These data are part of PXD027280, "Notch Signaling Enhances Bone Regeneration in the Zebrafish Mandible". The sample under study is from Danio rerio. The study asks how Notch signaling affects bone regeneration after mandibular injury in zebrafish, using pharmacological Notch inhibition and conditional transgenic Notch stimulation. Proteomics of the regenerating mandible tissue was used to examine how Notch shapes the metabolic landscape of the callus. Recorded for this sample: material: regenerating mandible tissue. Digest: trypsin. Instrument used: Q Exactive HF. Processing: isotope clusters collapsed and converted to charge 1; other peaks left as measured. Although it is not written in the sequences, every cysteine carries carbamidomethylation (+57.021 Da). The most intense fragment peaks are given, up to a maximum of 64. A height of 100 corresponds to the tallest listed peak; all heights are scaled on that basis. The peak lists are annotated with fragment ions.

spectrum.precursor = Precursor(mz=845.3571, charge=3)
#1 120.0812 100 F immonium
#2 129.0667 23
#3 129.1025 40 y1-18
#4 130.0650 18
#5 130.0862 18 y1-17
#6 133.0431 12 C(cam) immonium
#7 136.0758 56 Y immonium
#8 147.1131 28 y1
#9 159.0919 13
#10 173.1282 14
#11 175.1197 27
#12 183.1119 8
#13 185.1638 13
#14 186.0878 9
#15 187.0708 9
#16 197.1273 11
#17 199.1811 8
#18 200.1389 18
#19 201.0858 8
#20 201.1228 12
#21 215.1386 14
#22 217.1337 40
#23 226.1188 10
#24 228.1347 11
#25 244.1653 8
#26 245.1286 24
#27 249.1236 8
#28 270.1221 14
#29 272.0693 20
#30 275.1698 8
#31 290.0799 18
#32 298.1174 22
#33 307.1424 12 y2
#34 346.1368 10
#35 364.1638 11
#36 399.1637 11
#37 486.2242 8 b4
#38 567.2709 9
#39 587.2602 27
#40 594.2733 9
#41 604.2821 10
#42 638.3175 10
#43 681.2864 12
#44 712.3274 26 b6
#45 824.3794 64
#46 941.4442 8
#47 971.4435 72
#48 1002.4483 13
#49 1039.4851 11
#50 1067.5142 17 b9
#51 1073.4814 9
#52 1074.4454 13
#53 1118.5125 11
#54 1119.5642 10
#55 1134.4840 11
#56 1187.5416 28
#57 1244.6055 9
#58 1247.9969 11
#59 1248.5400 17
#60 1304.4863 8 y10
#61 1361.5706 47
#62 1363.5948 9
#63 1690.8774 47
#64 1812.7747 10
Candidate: REAEPEINQYTEDVCDFMCK
Est. probability: 90%
Calculated mass: 2533.0560 Da
Error: -2.6 ppm
Backbone bonds with an ion: 6 of 19
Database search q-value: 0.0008
From protein: Si:ch73-55i23.1 (si:ch73-55i23.1, A0A0R4IGS2)
Position in protein: 338-357
Protein's organism: Danio rerio